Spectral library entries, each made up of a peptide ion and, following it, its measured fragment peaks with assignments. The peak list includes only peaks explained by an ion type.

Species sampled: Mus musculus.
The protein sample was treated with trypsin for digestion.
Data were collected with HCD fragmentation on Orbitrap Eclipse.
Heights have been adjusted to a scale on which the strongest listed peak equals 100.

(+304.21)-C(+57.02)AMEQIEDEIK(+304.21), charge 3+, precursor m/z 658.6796
-----
> 215.139 = 5% "internal-IE-CO"
> 217.082 = 3% "internal-ED-CO"
> 227.066 = 7% "internal-ED-H2O"
> 240.098 = 9% "internal-EQ-H2O"
> 243.134 = 4% "internal-IE"
> 245.077 = 11% "internal-ED"
> 258.109 = 6% "internal-EQ"
> 261.090 = 7% "internal-ME"
> 305.215 = 8% "intact tag"
> 358.161 = 6% "internal-IED"
> 451.321 = 100% "y1"
> 465.246 = 18% "b1"
> 508.288 = 4% "a2"
> 536.283 = 60% "b2"
> 564.405 = 37% "y2"
> 639.329 = 7% "a3"
> 667.324 = 59% "b3"
> 675.437 = 5% "y3-H2O"
> 693.448 = 11% "y3"
> 768.372 = 6% "a4"
> 796.367 = 47% "b4"
> 808.476 = 15% "y4"
> 896.431 = 9% "a5"
> 919.508 = 5% "y5-H2O"
> 924.426 = 62% "b5"
> 937.518 = 13% "y5"
> 1037.510 = 7% "b6"
> 1050.602 = 3% "y6"
-----
Confidence in the match: 99%

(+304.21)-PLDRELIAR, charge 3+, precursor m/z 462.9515
-----
> 112.087 = 10% "imm R-NH3"
> 158.093 = 18% "y1-NH3"
> 175.119 = 92% "y1"
> 229.130 = 20% "y2-NH3"
> 246.156 = 20% "y2"
> 305.215 = 42% "intact tag"
> 342.214 = 6% "y3-NH3"
> 359.240 = 22% "y3"
> 370.724 = 11% "y6-NH3^2"
> 379.238 = 100% "y6^2"
> 393.744 = 11% "b4^2"
> 436.751 = 10% "y7^2"
> 458.265 = 23% "b5^2"
> 472.324 = 44% "y4"
> 487.356 = 6% "a2"
> 514.807 = 41% "b6^2"
> 515.351 = 25% "b2"
> 571.348 = 27% "b7^2"
> 583.356 = 12% "y5-H2O"
> 601.366 = 53% "y5"
> 606.867 = 10% "b8^2"
> 630.377 = 27% "b3"
> 740.441 = 25% "y6-NH3"
> 769.451 = 6% "b4-NH3"
> 855.468 = 48% "y7-NH3"
> 872.488 = 6% "y7"
> 898.493 = 12% "b5-NH3"
> 968.551 = 32% "y8-NH3"
> 1028.608 = 7% "b6"
-----
Confidence in the match: 99%